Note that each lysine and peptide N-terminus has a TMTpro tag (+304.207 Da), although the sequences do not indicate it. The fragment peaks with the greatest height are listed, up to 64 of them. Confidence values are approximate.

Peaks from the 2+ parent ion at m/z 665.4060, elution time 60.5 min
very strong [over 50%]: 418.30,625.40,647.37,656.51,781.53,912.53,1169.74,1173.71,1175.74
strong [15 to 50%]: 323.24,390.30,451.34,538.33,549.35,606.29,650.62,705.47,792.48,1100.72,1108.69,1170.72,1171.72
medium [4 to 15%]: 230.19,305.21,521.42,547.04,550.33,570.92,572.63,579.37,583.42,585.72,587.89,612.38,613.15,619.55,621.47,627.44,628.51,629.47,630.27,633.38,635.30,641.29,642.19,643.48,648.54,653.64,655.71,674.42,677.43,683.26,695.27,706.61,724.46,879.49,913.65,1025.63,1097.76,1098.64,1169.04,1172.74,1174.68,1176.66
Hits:
1) LMGVSSK | 0.99
Elemental formula: C46[13C]14H106N10[15N]4O16S; Calculated mass: 1328.7983 Da; Intensity explained: 41%; Bonds covered: 6 of 6; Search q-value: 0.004; Source protein: Protein still life, isoform SIF type 1 (sif, P91621); Residues: 1712-1718; Observed mass: 1328.797 Da; Order taken from the database: none
Fragment annotation:
451.34 → y1
538.33 → y2
625.40 → y3
724.46 → y4
781.53 → y5
912.53 → y6
418.30 → b1
549.35 → b2
606.29 → b3
705.47 → b4
792.48 → b5
879.49 → b6
390.30 → a1
677.43 → a4
656.51 → precursor-H2O++
550.33 → b2 isotope
706.61 → b4 isotope
913.65 → y6 isotope

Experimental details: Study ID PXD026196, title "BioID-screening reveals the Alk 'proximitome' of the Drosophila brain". Species sampled: Drosophila melanogaster. The sample: material: larval brain; extract: streptavidin pull-down of biotinylated proteins. Enzyme used for proteolysis: trypsin. Spectra were acquired by CID fragmentation; the instrument was Orbitrap Fusion Lumos. Fragment masses are of low resolution, good to about 0.5 m/z.